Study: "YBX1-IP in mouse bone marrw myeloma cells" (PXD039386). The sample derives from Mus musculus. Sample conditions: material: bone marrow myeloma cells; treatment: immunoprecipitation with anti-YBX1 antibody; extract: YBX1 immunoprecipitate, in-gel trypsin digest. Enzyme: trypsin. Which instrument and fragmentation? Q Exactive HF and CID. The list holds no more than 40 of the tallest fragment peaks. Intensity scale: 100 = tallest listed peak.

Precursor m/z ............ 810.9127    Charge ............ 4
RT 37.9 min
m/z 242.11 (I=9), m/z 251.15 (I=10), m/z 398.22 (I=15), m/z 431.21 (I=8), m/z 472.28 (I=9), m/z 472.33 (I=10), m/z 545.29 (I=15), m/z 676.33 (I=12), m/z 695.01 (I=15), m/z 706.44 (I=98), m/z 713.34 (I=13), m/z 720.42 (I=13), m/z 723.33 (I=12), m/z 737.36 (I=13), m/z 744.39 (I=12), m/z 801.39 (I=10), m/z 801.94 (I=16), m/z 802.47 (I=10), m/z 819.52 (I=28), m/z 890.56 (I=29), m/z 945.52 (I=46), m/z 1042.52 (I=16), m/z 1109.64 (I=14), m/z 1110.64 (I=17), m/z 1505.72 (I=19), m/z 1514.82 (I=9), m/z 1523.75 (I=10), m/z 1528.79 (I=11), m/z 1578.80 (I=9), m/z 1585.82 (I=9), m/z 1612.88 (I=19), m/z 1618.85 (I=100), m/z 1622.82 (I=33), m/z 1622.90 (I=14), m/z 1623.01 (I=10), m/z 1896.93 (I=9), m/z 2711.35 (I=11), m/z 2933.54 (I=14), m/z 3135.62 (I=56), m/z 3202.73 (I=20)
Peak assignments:
y6	706.44
y8	890.56
y7	819.52
y14	1612.88
y10	1110.64
internal-PIYEGY	723.33
y4	472.33
b3-H2O	242.11
b5	472.28
First choice: TTGIVMDSGDGVTH[+57.0215]TVPIYEGYALPHAILR (unlikely); or TTGIVM[+57.0215]DSGDGVTHTVPIYEGYALPHAILR (unlikely); or TTGIVMD[+57.0215]SGDGVTHTVPIYEGYALPHAILR (unlikely); or TTGIVMDSGD[+57.0215]GVTHTVPIYEGYALPHAILR (unlikely)
Localization is not certain.